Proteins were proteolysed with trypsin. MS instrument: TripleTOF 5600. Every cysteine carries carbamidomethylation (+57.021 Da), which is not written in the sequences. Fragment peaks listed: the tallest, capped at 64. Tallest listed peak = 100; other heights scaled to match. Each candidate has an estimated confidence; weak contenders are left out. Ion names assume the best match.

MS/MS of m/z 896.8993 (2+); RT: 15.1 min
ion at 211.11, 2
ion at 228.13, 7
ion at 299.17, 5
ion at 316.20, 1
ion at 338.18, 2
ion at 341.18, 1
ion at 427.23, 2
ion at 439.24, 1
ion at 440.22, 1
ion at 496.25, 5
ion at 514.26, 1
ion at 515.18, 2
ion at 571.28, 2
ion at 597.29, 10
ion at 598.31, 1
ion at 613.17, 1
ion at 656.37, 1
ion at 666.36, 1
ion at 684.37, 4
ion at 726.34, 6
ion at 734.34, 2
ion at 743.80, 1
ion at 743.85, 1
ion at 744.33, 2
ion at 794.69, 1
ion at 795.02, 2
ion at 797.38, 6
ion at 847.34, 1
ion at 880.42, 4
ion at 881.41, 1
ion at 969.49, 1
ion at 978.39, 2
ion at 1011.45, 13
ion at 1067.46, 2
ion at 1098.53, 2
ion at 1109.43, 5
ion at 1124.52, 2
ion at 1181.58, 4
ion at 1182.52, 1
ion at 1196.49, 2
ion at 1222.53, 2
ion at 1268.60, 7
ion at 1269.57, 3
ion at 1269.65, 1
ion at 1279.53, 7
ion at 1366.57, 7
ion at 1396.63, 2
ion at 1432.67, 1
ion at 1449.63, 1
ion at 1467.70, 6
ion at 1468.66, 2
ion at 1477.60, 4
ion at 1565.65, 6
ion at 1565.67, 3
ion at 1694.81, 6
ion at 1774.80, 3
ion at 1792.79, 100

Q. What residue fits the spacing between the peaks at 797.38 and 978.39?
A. Difference 181.01, in line with threonine (T) with phosphorylation (residue mass 181.01).

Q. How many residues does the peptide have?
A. 16 residues in total.

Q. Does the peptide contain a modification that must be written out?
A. Yes, the peptide carries phosphorylation on T9.

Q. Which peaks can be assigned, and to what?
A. y2 at 338.18, y3 at 439.24, y4 at 496.25, y5 at 597.29, y6 at 726.34, y7 at 797.38, y8 at 978.39, y9 at 1109.43, y10 at 1222.53, y11 at 1279.53, y12 at 1366.57, y14 at 1565.67, b2 at 228.13, b3 at 299.17, b4 at 427.23, b5 at 514.26, b6 at 571.28, b7 at 684.37, b10 at 1067.46, b11 at 1196.49, y8-H3PO4 at 880.42, y9-H3PO4 at 1011.45, y10-H3PO4 at 1124.52, y11-H3PO4 at 1181.58, y12-H3PO4 at 1268.60, y13-H3PO4 at 1396.63, y13-NH3 at 1477.60, y14-H3PO4 at 1467.70, y14-H3PO4++ at 734.34, b2-NH3 at 211.11, b7-H2O at 666.36, b10-H3PO4 at 969.49, b11-H3PO4 at 1098.53, a7 at 656.37, prec at 1792.79

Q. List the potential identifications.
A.
- VQAQSGIMT[Phospho]AETGTYR	99%